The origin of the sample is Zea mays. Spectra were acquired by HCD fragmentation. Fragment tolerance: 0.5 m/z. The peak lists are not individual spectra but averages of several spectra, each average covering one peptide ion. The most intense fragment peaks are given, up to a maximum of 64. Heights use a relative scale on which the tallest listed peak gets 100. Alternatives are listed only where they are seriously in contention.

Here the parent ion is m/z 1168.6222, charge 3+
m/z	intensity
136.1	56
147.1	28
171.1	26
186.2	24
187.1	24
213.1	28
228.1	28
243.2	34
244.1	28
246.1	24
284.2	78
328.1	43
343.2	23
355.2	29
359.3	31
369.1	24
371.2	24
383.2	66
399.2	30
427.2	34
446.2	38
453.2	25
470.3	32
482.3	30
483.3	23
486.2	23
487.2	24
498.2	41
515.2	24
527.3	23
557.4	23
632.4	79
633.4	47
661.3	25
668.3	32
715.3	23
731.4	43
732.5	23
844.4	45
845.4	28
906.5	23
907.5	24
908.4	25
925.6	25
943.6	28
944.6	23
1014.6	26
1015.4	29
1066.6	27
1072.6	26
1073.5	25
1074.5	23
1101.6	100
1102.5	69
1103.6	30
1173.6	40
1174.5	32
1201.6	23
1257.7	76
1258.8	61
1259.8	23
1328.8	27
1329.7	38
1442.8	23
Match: GILVVGESGLFTPDDVAYVQ[+0.9840]NAGVSAVLVGESLVK (medium, 80%) or GILVVGESGLFTPDDVAYVQN[+0.9840]AGVSAVLVGESLVK (very low, 15%)
Identified fragments for the first candidate: Imm-Y at 136.1 | y1 at 147.1 | b2 at 171.1 | y2-H2O at 228.1 | y2 at 246.1 | b3 at 284.2 | a4 at 355.2 | y3 at 359.3 | b4 at 383.2 | y4 at 446.2 | b5 at 482.3 | y6 at 632.4 | b7 at 668.3 | y7 at 731.4 | y7 isotope at 732.5 | y8 at 844.4 | y8 isotope at 845.4 | b10-H2O at 907.5 | b10 or y9-H2O at 925.6 | y9 at 943.6 | y10 at 1014.6 | b11 at 1072.6 | y11 at 1101.6 | y11 isotope at 1102.5 | b12 at 1173.6 | b12 isotope at 1174.5 | y13 at 1257.7 | y13 isotope at 1258.8 | y14 at 1328.8 | y15 at 1442.8